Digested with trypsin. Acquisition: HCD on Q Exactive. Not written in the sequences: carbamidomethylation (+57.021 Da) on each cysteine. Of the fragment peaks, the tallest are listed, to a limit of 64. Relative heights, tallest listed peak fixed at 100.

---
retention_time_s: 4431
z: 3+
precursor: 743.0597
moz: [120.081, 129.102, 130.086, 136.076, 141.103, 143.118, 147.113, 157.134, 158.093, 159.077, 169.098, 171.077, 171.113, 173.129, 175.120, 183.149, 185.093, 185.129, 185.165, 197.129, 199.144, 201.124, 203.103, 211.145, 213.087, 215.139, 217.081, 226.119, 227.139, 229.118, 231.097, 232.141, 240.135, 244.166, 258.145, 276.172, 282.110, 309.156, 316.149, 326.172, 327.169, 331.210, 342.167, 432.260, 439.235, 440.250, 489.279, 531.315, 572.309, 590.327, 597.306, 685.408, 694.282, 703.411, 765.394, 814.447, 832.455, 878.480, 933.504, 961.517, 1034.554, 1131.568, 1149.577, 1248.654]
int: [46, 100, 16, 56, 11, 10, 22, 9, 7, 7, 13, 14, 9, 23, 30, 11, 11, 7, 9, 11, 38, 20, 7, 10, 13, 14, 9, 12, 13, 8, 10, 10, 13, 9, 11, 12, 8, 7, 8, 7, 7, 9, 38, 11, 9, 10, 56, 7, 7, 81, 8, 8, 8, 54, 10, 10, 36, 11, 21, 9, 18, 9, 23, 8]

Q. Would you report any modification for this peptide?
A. The answer is no.

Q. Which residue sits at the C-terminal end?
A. R = arginine.

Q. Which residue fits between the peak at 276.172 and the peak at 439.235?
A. The interval measures 163.063 and matches tyrosine (Y), residue mass 163.063.

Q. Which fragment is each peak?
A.
- 175.12: y1+ +R
- 232.14: y2+ +G
- 331.21: y3+ +V
- 432.26: y4+ +T
- 489.28: y5+ +G
- 590.33: y6+ +T
- 703.41: y7+ +L
- 832.46: y8+ +E
- 933.50: y9+ +T
- 1034.55: y10+ +T
- 1149.58: y11+ +D
- 1248.65: y12+ +V
- 276.17: b2+ +FK
- 439.24: b3+ +Y
- 597.31: b5+ +TG
- 765.39: b7+ +PA
- 878.48: b8+ +L
- 158.09: y1-NH3+
- 685.41: y7-H2O+
- 814.45: y8-H2O+
- 1131.57: y11-H2O+
- 961.52: b9-H2O+
- 141.10: int PA-CO
- 157.13: int AL-CO
- 159.08: int TG
- 169.10: int PA
- 173.13: int TV-CO
- 185.09: int TT-H2O
- 185.13: int AL
- 197.13: int LT-H2O
- 201.12: int TV
- 203.10: int TT
- 213.09: int TE-H2O
- 215.14: int LT
- 217.08: int DT
- 226.12: int GPA
- 231.10: int TE
- 240.14: int GTV-H2O
- 258.15: int GTV
- 316.15: int TVD
- 327.17: int TGPA
- 120.08: Imm-F
- 136.08: Imm-Y

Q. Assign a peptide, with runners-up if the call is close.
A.
1) FKYTGPALTVDTTELTGTVGR, probability 99%

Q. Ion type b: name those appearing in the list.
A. b2, b3, b5, b7 and b8.

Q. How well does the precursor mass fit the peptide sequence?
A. The mass error is +1.8 ppm, as the calculated m/z is 743.0583.

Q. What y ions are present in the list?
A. y1, y2, y3, y4, y5, y6, y7, y8, y9, y10, y11 and y12.

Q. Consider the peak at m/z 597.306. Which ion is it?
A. The ion b5+ accounts for m/z 597.306: the first 5 residues (FKYTG), charge 1+.